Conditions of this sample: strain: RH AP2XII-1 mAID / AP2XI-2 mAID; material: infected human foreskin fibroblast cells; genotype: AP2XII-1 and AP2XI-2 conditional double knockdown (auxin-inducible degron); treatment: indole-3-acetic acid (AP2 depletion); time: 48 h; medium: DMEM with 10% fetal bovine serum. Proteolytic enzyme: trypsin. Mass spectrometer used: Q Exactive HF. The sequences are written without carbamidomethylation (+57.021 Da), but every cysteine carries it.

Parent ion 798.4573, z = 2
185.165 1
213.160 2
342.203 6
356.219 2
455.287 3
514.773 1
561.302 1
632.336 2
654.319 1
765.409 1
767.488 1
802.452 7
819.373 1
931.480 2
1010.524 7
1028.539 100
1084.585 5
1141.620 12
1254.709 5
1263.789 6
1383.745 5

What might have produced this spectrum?
* LVELLPEGLAGELSR 99%

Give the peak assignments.
185.17 a2, 213.16 b2, 342.20 b3, 356.22 internal-ELL, 455.29 b4, 514.77 y10²⁺, 561.30 y5, 632.34 y6, 802.45 y8, 931.48 y9, 1010.52 y10-H2O, 1028.54 y10, 1141.62 y11, 1254.71 y12, 1383.75 y13